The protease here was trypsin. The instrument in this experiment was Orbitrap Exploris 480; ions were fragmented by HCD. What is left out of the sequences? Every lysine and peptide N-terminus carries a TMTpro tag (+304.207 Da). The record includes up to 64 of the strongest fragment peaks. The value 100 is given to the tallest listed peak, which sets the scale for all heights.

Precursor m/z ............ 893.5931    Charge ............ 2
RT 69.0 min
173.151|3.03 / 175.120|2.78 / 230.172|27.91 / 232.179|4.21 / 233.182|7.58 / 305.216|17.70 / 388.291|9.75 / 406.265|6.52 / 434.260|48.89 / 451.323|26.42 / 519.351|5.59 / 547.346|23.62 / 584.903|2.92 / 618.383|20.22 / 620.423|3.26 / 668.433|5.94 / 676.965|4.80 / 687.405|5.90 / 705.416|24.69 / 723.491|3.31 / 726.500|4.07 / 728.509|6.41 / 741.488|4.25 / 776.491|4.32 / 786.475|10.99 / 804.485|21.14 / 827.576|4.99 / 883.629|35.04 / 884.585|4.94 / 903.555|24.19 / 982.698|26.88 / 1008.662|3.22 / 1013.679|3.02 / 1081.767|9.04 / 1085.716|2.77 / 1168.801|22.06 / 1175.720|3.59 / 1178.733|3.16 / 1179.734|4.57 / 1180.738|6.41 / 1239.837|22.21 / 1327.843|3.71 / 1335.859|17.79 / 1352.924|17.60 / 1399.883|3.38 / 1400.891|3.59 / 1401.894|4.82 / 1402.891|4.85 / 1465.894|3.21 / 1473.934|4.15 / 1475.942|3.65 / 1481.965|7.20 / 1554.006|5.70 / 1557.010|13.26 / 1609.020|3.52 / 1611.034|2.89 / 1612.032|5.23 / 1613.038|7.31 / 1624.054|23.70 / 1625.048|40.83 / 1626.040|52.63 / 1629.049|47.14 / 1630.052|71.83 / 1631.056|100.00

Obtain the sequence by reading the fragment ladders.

A precursor at m/z 893.5931 with charge 2+ means a neutral mass of 1785.172 Da.

The y ions, taken from the C-terminus, build up from water plus a proton (19.018):
y1 451.323: +432.305 = K(+304.21)
y2 883.629: +432.306 = K(+304.21)
y3 982.698: +99.069 = V
y4 1081.767: +99.069 = V
y5 1168.801: +87.034 = S
y6 1239.837: +71.036 = A
y7 1352.924: +113.087 = L/I
The gap from the last y ion to the whole peptide (MH+) is 433.25, which corresponds to E with the terminal +304.21

In the b series, reading runs from the N-terminus and begins at a proton (1.007):
b1 434.260: +433.253 = E with the terminal +304.21
b2 547.346: +113.086 = L/I
b3 618.383: +71.037 = A
b4 705.416: +87.033 = S
b5 804.485: +99.069 = V
b6 903.555: +99.070 = V
b7 1335.859: +432.304 = K(+304.21)
Delta mass, final b ion to full peptide (MH+ minus water): 432.31 = K(+304.21)

So the match is EIASVVKK, and its mass works out to 1785.155 Da. The ladders do not distinguish L from I.

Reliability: secure, 99%
Interpreted peaks: cleaved tag at 305.216 | a1 at 406.265 | b1 at 434.260 | y1 at 451.323 | a2 at 519.351 | b2 at 547.346 | y5^2+ at 584.903 | b3 at 618.383 | y6^2+ at 620.423 | b7^2+ at 668.433 | y7^2+ at 676.965 | b4-H2O at 687.405 | b4 at 705.416 | a5 at 776.491 | b5-H2O at 786.475 | b5 at 804.485 | y2 at 883.629 | precursor-H2O^2+ at 884.585 | b6 at 903.555 | y3 at 982.698 | y4 at 1081.767 | y5 at 1168.801 | y6 at 1239.837 | b7 at 1335.859 | y7 at 1352.924